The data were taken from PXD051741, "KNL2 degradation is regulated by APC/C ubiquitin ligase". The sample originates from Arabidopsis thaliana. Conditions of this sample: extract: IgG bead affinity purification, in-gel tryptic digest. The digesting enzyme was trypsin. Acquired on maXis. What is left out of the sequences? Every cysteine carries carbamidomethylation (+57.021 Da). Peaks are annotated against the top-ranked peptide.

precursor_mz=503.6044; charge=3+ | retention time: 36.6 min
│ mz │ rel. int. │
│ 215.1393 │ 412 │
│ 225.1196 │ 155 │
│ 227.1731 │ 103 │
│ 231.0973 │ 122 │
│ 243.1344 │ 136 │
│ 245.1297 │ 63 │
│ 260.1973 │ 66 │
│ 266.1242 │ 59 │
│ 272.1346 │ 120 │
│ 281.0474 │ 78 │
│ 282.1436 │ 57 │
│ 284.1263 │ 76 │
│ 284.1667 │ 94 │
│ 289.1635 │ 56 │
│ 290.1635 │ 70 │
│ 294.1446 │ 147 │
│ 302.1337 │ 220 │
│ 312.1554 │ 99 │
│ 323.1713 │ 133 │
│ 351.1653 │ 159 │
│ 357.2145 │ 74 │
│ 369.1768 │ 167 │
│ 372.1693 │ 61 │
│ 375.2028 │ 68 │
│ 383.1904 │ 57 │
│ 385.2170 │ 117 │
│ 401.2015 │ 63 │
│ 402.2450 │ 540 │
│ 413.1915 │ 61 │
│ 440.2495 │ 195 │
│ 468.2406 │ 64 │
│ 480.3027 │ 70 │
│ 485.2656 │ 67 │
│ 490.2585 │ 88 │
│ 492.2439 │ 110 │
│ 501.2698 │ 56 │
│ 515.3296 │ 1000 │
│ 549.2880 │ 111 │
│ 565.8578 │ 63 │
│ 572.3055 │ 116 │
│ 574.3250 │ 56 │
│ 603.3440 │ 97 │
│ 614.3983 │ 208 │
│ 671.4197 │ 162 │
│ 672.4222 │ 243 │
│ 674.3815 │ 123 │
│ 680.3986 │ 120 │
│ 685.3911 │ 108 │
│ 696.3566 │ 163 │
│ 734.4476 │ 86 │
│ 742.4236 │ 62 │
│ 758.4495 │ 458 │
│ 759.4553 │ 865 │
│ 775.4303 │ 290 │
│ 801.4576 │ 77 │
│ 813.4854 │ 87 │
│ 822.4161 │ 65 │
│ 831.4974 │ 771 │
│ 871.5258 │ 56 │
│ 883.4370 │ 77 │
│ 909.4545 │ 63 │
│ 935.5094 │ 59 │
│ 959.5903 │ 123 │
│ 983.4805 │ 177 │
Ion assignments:
284.1667  y2 +HK
549.2880  y4 +HQ
696.3566  y5 +F
983.4805  y7 +TW
492.2439  y7 2+
227.1731  b2 +LI
Best match: LIEAVTWFHQHK [fairly confident, 90%]
Mods: none
Observed mass: 1507.791 Da